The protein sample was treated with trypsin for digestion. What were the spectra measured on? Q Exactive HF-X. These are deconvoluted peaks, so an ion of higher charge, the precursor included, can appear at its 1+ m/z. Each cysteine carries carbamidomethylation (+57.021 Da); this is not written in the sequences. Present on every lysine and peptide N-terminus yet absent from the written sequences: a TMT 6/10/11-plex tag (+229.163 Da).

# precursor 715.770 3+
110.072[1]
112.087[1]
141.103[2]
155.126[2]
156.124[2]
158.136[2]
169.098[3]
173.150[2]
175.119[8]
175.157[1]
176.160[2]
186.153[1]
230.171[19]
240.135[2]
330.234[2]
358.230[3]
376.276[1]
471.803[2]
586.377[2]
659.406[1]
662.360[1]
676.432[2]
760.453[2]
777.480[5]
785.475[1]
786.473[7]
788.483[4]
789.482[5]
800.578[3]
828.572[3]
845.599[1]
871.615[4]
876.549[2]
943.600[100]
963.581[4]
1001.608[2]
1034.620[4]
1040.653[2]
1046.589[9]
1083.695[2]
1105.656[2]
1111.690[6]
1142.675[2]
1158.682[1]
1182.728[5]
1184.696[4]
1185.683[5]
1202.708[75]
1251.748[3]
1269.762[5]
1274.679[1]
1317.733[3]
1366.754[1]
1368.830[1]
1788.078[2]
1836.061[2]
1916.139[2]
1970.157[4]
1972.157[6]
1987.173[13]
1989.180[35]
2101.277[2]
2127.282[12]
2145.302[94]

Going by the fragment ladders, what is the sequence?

Precursor m/z 715.770, charge 3+, neutral mass 2144.288 Da.

Starting from water plus a proton (19.018), the y series reads from the C-terminus:
y1 175.119: +156.101 = R
y(n) 676.432: +501.313 = a gap that this step does not resolve
y(n) 777.480: +101.048 = T
y(n) 876.549: +99.069 = V
y(n) 963.581: +87.032 = S
y(n) 1034.620: +71.039 = A
y(n) 1105.656: +71.036 = A
y(n) 1202.708: +97.052 = P
y(n) 1317.733: +115.025 = D
y(n) 1788.078: +470.345 = tentatively K(+229.16) + L/I, order unknown
From the last y ion up to MH+: 357.22 = Q with the terminal +229.16

b ions read from the N-terminal end; the starting point is a proton (1.007):
b1 358.230: +357.223 = Q with the terminal +229.16
b3 828.572: +470.342 = tentatively K(+229.16) + L/I, order unknown
b4 943.600: +115.028 = D
b5 1040.653: +97.053 = P
b6 1111.690: +71.037 = A
b7 1182.728: +71.038 = A
b8 1269.762: +87.034 = S
b9 1368.830: +99.068 = V

Result: Q[gap 470.342]DPAASVT[gap 501.313]R, incomplete where a mass is shown.

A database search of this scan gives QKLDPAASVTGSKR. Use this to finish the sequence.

Gap 470.342 -> K(tmt)L (470.342)
Gap 501.313 -> GSK(tmt) (501.311)
Total: 2144.289 Da calculated, 2144.288 Da from the precursor.

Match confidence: secure, 99%
Assigned peaks:
| m/z | ion |
|---|---|
| 112.087 | imm. R-NH3 |
| 141.103 | int. PA-CO |
| 169.098 | int. PA |
| 175.119 | y(1) |
| 230.171 | whole tag |
| 240.135 | int. PAA |
| 330.234 | a(1) |
| 358.230 | b(1) |
| 586.377 | int. KLD |
| 659.406 | y(4)-NH3 |
| 676.432 | y(4) |
| 760.453 | y(5)-NH3 |
| 777.480 | y(5) |
| 800.578 | a(3) |
| 828.572 | b(3) |
| 876.549 | y(6) |
| 943.600 | b(4) |
| 963.581 | y(7) |
| 1034.620 | y(8) |
| 1040.653 | b(5) |
| 1083.695 | a(6) |
| 1105.656 | y(9) |
| 1111.690 | b(6) |
| 1182.728 | b(7) |
| 1184.696 | y(10)-H2O |
| 1185.683 | y(10)-NH3 |
| 1202.708 | y(10) |
| 1251.748 | b(8)-H2O |
| 1269.762 | b(8) |
| 1317.733 | y(11) |
| 1368.830 | b(9) |
| 1788.078 | y(13) |
| 2145.302 | precursor |